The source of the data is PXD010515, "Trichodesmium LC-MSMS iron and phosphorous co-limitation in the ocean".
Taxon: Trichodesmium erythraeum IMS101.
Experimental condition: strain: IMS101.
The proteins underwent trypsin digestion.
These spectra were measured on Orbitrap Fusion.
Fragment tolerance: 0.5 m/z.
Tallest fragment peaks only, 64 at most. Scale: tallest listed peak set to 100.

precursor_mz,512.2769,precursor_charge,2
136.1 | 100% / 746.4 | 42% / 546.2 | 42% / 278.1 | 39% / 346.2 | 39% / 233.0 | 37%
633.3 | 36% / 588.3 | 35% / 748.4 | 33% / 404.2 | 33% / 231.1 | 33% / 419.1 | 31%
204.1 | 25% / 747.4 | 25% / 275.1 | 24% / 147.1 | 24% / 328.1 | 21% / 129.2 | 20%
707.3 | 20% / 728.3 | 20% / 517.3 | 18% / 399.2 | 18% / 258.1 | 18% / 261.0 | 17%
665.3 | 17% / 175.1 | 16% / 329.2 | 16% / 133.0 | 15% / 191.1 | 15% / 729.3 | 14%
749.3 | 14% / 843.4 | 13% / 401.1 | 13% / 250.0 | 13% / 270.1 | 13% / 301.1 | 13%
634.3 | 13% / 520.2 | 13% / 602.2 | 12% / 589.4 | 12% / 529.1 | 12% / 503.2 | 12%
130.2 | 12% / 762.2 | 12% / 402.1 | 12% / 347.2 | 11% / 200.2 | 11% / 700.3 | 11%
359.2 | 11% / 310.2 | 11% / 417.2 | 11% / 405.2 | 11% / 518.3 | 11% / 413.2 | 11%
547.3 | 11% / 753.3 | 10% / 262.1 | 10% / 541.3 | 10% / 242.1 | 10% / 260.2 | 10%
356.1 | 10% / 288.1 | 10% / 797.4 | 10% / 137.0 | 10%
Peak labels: 147.1 [y1 +K]; 204.1 [y2 +G]; 275.1 [y3 +A]; 346.2 [y4 +A]; 546.2 [y6 +SL]; 633.3 [y7 +S]; 746.4 [y8 +L]; 278.1 [b2 +YN]; 258.1 [y3-NH3]; 843.4 [y9-NH3]; 261.0 [b2-NH3]; 250.0 [a2]; 503.2 [prec-H2O^2+]; 634.3 [y7 iso1]; 747.4 [y8 iso1]
Possible sequences:
1. YNLSSLAAGK (prob. 99%)
Modifications: none; Theoretical neutral mass: 1022.5397 Da; Error: -0.4 ppm; Matched intensity: 31%; Backbone bonds with an ion: 7 of 9; From protein: Rieske-type oxygenase (Tery_0576, Q118Q3); Residues: 195-204; Observed mass: 1022.539 Da